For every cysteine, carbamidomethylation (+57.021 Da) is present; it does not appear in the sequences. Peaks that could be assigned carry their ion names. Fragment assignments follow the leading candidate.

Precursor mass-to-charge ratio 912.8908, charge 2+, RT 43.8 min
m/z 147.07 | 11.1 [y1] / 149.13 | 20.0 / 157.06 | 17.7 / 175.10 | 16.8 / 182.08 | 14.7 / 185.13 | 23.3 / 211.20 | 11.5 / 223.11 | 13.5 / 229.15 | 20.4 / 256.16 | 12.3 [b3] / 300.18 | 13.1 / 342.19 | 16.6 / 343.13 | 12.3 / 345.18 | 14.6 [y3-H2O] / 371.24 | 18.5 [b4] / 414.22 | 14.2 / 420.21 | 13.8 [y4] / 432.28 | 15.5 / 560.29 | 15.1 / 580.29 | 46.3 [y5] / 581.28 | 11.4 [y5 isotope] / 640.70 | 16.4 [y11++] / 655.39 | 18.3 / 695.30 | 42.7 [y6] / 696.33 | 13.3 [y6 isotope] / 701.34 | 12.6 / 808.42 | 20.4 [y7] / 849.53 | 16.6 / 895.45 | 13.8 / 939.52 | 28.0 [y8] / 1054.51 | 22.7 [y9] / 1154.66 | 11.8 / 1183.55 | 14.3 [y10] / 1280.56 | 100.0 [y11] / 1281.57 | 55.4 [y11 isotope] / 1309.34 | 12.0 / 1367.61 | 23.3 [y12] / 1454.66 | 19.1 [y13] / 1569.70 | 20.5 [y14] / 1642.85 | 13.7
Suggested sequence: AAIDSSPEDMIDCGSEK
Reliability: 99%
Molecular formula: C72H117N19O32S2 | Precursor mass error: +6.4 ppm | Explained intensity: 61% | From protein: Dynein heavy chain, putative (Tb11.02.0760, Q386I6) | Residues: 207-223 | Species: Trypanosoma brucei | Measured neutral mass: 1823.767 Da

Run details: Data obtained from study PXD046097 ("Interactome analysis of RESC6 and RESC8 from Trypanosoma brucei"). Source organism: Trypanosoma brucei. The sample: strain: procyclic form 29-13; material: mitochondrial extract; extract: streptavidin pulldown of biotinylated proteins; genotype: parental (no TurboID). The proteins underwent trypsin digestion. The instrument in this experiment was Orbitrap Fusion Lumos; ions were fragmented by HCD. Fragments were measured at unit resolution, so match them within 0.5 m/z.